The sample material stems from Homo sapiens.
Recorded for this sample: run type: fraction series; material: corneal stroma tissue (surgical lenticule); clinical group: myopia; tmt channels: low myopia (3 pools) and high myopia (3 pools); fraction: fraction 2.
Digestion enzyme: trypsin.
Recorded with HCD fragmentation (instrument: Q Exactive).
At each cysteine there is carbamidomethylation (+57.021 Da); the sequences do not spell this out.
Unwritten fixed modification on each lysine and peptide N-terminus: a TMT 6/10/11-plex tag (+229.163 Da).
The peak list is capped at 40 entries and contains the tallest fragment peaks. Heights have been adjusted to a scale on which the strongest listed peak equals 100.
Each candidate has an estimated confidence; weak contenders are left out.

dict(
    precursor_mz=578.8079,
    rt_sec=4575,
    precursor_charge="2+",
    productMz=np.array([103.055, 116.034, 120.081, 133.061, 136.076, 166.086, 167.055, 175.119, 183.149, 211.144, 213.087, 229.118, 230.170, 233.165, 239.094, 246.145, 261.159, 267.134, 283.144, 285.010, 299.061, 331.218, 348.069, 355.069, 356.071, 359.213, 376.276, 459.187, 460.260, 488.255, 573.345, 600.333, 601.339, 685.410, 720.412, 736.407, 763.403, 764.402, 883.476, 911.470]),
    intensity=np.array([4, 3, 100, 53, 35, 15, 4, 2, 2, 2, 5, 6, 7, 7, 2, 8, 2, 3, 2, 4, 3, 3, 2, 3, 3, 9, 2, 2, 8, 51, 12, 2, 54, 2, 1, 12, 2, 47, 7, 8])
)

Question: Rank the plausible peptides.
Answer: EEIYFLN
Confidence: 98%

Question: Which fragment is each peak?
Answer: 116.03 = y1-NH3, 120.08 = imm(F), 133.06 = y1, 136.08 = imm(Y), 229.12 = y2-NH3, 230.17 = intact tag, 233.17 = internal FL-CO, 246.15 = y2, 261.16 = internal FL, 331.22 = a1, 359.21 = b1, 460.26 = a2, 488.26 = b2, 573.35 = a3, 601.34 = b3, 736.41 = a4, 764.40 = b4, 883.48 = a5, 911.47 = b5

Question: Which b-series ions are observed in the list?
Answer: b1, b2, b3, b4 and b5.

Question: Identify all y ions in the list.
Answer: y1 and y2.